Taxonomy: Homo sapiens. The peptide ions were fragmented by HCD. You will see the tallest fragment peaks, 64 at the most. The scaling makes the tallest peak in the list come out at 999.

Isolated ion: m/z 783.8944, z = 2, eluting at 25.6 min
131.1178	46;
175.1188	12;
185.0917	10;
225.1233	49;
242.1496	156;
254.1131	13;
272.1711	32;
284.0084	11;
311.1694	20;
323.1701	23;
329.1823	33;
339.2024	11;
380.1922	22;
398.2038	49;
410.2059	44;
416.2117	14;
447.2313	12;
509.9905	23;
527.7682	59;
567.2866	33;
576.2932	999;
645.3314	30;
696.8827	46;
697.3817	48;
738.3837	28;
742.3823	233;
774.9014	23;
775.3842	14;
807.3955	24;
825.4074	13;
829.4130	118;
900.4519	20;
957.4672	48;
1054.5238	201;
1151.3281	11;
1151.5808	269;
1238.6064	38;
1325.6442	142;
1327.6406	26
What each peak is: 175.1188 [y1], 185.0917 [int. SP], 225.1233 [b2-NH3], 242.1496 [b2], 311.1694 [b3-H2O], 323.1701 [int. PPGA], 329.1823 [b3], 398.2038 [b4-H2O], 410.2059 [int. PPGAS], 416.2117 [b4], 447.2313 [y4], 527.7682 [y11^2], 567.2866 [y12-H2O^2], 576.2932 [y12^2], 645.3314 [y6], 738.3837 [b8], 742.3823 [y7], 774.9014 [precursor-H2O^2], 775.3842 [precursor-NH3^2], 807.3955 [b9-H2O], 825.4074 [b9], 829.4130 [y8], 900.4519 [y9], 957.4672 [y10], 1054.5238 [y11], 1151.5808 [y12], 1238.6064 [y13], 1325.6442 [y14]
Rank 1: LQSSPPGASPPTGTNR - 0.99
Molecular formula: C65H107N21O24 | Calculated monoisotopic mass: 1565.7798 Da | Precursor error: -3.5 ppm | Intensity explained: 90% | Backbone bonds with an ion: 11 of 15 | Protein match: Serine/threonine-protein kinase PAK 6 (PAK6, Q9NQU5) | Taxon: Homo sapiens | Measured neutral mass: 1565.774 Da